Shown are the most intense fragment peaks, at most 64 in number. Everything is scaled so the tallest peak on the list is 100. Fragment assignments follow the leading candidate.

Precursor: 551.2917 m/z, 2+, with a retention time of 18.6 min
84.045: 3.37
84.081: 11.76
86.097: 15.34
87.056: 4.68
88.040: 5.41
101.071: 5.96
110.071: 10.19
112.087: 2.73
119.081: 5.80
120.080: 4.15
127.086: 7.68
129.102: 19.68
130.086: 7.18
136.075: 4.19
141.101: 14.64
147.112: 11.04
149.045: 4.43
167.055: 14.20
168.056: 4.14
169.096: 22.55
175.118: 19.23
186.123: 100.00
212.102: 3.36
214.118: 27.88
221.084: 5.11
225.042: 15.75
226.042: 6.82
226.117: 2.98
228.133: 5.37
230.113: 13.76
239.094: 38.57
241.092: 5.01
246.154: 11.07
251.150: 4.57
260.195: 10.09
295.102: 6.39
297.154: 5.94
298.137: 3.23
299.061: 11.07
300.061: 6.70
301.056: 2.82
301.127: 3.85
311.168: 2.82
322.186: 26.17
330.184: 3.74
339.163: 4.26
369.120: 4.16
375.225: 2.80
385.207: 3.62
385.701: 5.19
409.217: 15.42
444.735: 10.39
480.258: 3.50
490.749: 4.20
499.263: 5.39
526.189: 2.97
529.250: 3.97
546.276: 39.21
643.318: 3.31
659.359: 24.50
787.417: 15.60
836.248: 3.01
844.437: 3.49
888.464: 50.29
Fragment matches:
m/z 175.118: y1 +R
m/z 246.154: y2 +A
m/z 409.217: y3 +Y
m/z 546.276: y4 +H
m/z 659.359: y5 +L
m/z 330.184: y5^2+
m/z 787.417: y6 +Q
m/z 888.464: y7 +T
m/z 444.735: y7^2+
m/z 214.118: b2 +NV
m/z 529.250: y4-NH3
m/z 385.701: y6-NH3^2+
m/z 297.154: b3-H2O
m/z 298.137: b3-NH3
m/z 87.056: a1
m/z 186.123: a2
m/z 212.102: TQ-H2O internal
m/z 230.113: TQ internal
m/z 251.150: LH internal
m/z 301.127: HY internal
m/z 480.258: TQLH internal
m/z 84.045: imm. Q-NH3
m/z 86.097: imm. L/I
m/z 101.071: imm. Q
m/z 110.071: imm. H
m/z 112.087: imm. R-NH3
m/z 136.075: imm. Y
Suggested sequence: NVTQLHYAR
Chance of being right: 99%
Competing matches: none close
Mods: none
Elemental formula: C48H76N16O14
Monoisotopic mass: 1100.5727 Da
Precursor mass error: -3.5 ppm
Share of listed intensity explained: 57%
Cleavages seen: 7 of 8
Protein: Phosphomethylpyrimidine synthase (thiC, A0A0K2G9W3)

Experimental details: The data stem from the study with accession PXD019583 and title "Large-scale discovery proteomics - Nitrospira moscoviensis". Species: Nitrospira moscoviensis. Conditions of this sample: run type: fraction series; strain: M-1; genome: NZ_CP011801.1; material: cells; medium: NOB mineral salts medium with nitrite; setting: membrane bioreactor, steady state; extract: soluble protein fraction, high pH reversed-phase fractionated; fraction: high pH fraction 3. Proteolytic enzyme: trypsin. What were the spectra measured on? Q Exactive.